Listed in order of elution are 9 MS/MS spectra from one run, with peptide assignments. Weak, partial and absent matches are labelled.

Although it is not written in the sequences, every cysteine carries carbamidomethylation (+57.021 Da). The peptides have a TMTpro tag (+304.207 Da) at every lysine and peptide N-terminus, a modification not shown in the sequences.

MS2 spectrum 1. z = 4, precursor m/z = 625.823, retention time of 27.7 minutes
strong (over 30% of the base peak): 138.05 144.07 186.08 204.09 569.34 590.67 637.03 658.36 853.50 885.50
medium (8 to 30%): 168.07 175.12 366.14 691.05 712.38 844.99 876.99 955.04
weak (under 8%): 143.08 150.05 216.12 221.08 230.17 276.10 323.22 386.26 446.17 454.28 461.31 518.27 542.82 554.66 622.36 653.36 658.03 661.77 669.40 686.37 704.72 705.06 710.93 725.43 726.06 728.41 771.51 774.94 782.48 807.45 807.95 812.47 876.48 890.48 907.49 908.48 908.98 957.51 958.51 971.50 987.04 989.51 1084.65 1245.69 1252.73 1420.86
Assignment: RPQIPTSPAPVM[+15.9949]R, carrying O-linked sugar of composition HexNAc2Hex2 (+730.264 Da) at an undetermined site
Estimated confidence: good, 90%
Labelled peaks:
* 138.05 = HexNAc fragment oxonium
* 144.07 = HexNAc fragment oxonium
* 168.07 = HexNAc-2H2O oxonium
* 175.12 = y1
* 186.08 = HexNAc-H2O oxonium
* 204.09 = HexNAc oxonium
* 366.14 = HexHexNAc oxonium
* 454.28 = y4-CH4SO
* 461.31 = b1
* 518.27 = y4
* 542.82 = b7^2+
* 590.67 = Y0^3+
* 622.36 = y6-CH4SO
* 658.36 = Y1^3+
* 669.40 = b3-NH3
* 686.37 = y6
* 782.48 = b4-NH3
* 885.50 = Y0^2+
* 971.50 = y9
* 987.04 = Y1^2+
* 1084.65 = b7
* 1245.69 = y12-CH4SO
* 1252.73 = b9

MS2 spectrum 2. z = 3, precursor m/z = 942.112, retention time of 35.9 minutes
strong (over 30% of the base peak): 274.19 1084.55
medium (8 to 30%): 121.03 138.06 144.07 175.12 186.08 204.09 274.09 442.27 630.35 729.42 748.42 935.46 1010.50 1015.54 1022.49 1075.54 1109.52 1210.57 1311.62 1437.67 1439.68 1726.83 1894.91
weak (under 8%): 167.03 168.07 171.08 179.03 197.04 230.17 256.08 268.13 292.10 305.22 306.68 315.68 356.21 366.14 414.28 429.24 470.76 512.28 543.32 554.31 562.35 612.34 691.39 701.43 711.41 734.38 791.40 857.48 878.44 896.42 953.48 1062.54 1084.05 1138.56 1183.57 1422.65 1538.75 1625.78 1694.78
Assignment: HTSVQTTSSGSGPFTDVR + O-linked sugar of composition HexNAc1Hex1NeuAc1 (+656.228 Da) (site open)
Estimated confidence: good, 90%
Labelled peaks:
* 138.06 = HexNAc fragment oxonium
* 144.07 = HexNAc fragment oxonium
* 168.07 = HexNAc-2H2O oxonium
* 175.12 = y1
* 186.08 = HexNAc-H2O oxonium
* 204.09 = HexNAc oxonium
* 274.09 = NeuAc-H2O oxonium
* 274.19 = y2
* 292.10 = NeuAc oxonium
* 305.22 = intact tag
* 306.68 = b3-H2O^2+
* 315.68 = b3^2+
* 356.21 = b4-H2O^2+
* 366.14 = HexHexNAc oxonium
* 414.28 = a1
* 429.24 = b5^2+
* 442.27 = b1
* 470.76 = b6-H2O^2+
* 543.32 = b2
* 612.34 = b3-H2O
* 630.35 = b3
* 701.43 = a4
* 711.41 = b4-H2O
* 729.42 = b4
* 734.38 = y6
* 791.40 = y7
* 857.48 = b5
* 878.44 = y8
* 935.46 = y9
* 1022.49 = y10
* 1084.55 = Y0^2+
* 1109.52 = y11
* 1210.57 = y12
* 1311.62 = y13
* 1422.65 = y14-NH3
* 1439.68 = y14
* 1538.75 = y15
* 1625.78 = y16
* 1726.83 = y17
* 1894.91 = b16

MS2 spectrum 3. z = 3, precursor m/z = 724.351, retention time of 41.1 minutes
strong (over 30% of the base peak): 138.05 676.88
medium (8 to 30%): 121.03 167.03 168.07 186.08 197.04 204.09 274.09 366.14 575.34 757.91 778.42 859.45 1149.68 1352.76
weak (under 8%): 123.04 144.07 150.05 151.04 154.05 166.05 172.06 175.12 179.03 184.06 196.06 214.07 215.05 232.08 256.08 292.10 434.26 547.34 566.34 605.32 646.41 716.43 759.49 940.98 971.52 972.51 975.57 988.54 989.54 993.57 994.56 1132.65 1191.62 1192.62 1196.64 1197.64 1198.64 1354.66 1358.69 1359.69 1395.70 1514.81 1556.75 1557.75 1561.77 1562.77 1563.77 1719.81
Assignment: EIVIS[+1021.3598]ER
Estimated confidence: good, 90%
Monoisotopic mass: 2170.0324 Da
Backbone bonds with an ion: 5 of 6
Labelled peaks:
* 138.05 = HexNAc fragment oxonium
* 144.07 = HexNAc fragment oxonium
* 168.07 = HexNAc-2H2O oxonium
* 175.12 = y1
* 186.08 = HexNAc-H2O oxonium
* 204.09 = HexNAc oxonium
* 274.09 = NeuAc-H2O oxonium
* 292.10 = NeuAc oxonium
* 366.14 = HexHexNAc oxonium
* 434.26 = b1
* 547.34 = b2
* 575.34 = Y0^2+
* 646.41 = b3
* 676.88 = Y1^2+
* 716.43 = y6
* 759.49 = b4
* 975.57 = b6
* 1149.68 = Y0
* 1352.76 = Y1

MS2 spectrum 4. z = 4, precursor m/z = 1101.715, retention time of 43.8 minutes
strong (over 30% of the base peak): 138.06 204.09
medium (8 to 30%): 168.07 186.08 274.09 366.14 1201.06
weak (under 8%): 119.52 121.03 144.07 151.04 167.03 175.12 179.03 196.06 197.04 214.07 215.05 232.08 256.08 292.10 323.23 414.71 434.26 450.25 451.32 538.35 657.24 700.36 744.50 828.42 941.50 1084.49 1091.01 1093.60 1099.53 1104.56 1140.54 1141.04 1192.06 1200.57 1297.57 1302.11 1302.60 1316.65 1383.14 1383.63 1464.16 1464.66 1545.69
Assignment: EHEGAIYPDN[+2204.7724]TTDFQR via the M+2 peak
Estimated confidence: good, 90%
Monoisotopic mass: 4400.8133 Da
Backbone bonds with an ion: 8 of 15
Labelled peaks:
* 138.06 = HexNAc fragment oxonium
* 144.07 = HexNAc fragment oxonium
* 168.07 = HexNAc-2H2O oxonium
* 175.12 = y1
* 186.08 = HexNAc-H2O oxonium
* 204.09 = HexNAc oxonium
* 274.09 = NeuAc-H2O oxonium
* 292.10 = NeuAc oxonium
* 366.14 = HexHexNAc oxonium
* 414.71 = b5^2+
* 434.26 = b1
* 450.25 = y3
* 657.24 = HexHexNAcNeuAc oxonium
* 700.36 = b3
* 828.42 = b5
* 941.50 = b6
* 1104.56 = b7
* 1200.57 = Y1^2+
* 1201.06 = Y1^2+ M+1
* 1302.11 = Y2^2+
* 1302.60 = Y2^2+ M+1
* 1316.65 = b9
* 1383.14 = Y3^2+
* 1383.63 = Y3^2+ M+1
* 1464.16 = Y4^2+
* 1464.66 = Y4^2+ M+1

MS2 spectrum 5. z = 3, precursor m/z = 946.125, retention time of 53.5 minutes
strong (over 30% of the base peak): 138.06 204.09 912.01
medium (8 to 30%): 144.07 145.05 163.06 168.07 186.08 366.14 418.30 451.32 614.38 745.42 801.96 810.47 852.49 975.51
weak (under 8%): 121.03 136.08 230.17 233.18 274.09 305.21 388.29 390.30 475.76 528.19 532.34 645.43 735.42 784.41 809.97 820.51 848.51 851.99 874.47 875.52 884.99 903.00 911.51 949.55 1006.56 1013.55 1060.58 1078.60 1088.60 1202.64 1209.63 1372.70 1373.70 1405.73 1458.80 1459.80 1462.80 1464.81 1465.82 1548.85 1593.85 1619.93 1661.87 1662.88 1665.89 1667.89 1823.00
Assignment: IN[+1216.4229]ITEMYK
Estimated confidence: good, 90%
Monoisotopic mass: 2835.3478 Da
Backbone bonds with an ion: 7 of 7
Labelled peaks:
* 136.08 = imm. Y
* 138.06 = HexNAc fragment oxonium
* 144.07 = HexNAc fragment oxonium
* 168.07 = HexNAc-2H2O oxonium
* 186.08 = HexNAc-H2O oxonium
* 204.09 = HexNAc oxonium
* 305.21 = intact tag
* 366.14 = HexHexNAc oxonium
* 390.30 = a1
* 418.30 = b1
* 451.32 = y1
* 528.19 = Hex2HexNAc oxonium
* 532.34 = b2
* 614.38 = y2
* 645.43 = b3
* 745.42 = y3
* 810.47 = Y0^2+
* 874.47 = y4
* 875.52 = b5
* 912.01 = Y1^2+
* 975.51 = y5
* 1006.56 = b6
* 1013.55 = Y2^2+
* 1088.60 = y6
* 1202.64 = y7
* 1619.93 = Y0
* 1823.00 = Y1

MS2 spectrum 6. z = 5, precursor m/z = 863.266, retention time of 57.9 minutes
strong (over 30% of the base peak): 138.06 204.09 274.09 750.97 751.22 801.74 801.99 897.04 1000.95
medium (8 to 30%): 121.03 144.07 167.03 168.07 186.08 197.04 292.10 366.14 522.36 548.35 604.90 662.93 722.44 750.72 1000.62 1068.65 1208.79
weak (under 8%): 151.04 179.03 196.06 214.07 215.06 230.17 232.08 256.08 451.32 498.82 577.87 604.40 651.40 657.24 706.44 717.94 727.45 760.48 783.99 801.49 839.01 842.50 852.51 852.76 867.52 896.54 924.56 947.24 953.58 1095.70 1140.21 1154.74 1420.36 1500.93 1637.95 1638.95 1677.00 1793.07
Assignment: unidentified

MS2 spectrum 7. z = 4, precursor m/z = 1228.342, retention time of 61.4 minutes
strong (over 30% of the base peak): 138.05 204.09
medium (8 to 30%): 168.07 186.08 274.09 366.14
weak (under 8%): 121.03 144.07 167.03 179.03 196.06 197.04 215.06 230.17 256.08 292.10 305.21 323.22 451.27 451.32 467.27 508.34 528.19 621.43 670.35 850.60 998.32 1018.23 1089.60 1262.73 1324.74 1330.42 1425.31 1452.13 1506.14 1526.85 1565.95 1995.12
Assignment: unknown

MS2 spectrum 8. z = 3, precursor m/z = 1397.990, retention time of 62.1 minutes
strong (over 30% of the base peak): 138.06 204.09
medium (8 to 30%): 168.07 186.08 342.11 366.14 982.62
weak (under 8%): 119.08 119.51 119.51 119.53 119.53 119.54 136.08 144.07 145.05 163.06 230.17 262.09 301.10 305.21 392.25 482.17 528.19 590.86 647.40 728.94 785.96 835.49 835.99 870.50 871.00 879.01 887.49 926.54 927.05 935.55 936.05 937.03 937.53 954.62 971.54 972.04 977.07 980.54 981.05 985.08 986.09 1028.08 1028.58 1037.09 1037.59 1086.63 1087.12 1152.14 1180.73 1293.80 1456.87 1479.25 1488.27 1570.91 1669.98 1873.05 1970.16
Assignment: unknown

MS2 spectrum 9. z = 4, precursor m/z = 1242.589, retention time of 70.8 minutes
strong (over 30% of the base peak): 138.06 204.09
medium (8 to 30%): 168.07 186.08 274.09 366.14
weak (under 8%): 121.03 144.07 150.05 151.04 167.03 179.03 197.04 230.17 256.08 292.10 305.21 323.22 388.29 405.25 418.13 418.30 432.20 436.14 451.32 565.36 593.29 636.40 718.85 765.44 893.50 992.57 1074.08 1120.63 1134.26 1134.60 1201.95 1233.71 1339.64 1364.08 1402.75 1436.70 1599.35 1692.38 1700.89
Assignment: LNWTAADQAYEHFIIQVQEANK plus an N-glycan near 1769 Da; its composition is open, taking the precursor as the M+1 isotope peak
Estimated confidence: good, 90%
Labelled peaks:
* 138.06 = HexNAc fragment oxonium
* 144.07 = HexNAc fragment oxonium
* 168.07 = HexNAc-2H2O oxonium
* 186.08 = HexNAc-H2O oxonium
* 204.09 = HexNAc oxonium
* 305.21 = intact tag
* 366.14 = HexHexNAc oxonium
* 418.30 = b1
* 451.32 = y1
* 565.36 = y2
* 636.40 = y3
* 765.44 = y4
* 893.50 = y5
* 992.57 = y6
* 1120.63 = y7
* 1134.26 = Y1^3+
* 1134.60 = Y1^3+ M+1
* 1201.95 = Y2^3+
* 1233.71 = y8
* 1599.35 = Y0^2+
* 1700.89 = Y1^2+

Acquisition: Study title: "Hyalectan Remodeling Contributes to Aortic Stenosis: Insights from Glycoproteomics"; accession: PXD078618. The analysed material came from Homo sapiens. Guanidine HCl extracts of valve leaflets; reduction, alkylation, trypsin/LysC digestion, C18 cleanup, TMTpro 16plex labelling, HILIC-Z glycopeptide enrichment into 16 fractions; nanoLC C18 on Orbitrap Ascend with HCD-alt-EThcD. Experimental condition: material: aortic valve leaflet; extract: guanidine HCl extract, glycopeptide enriched (HILIC-Z); multiplexed groups: control valve, noncalcified and calcified regions of diseased valve, pooled reference. Proteins were proteolysed with trypsin. Fragmentation was carried out by HCD, with Orbitrap Ascend as the instrument.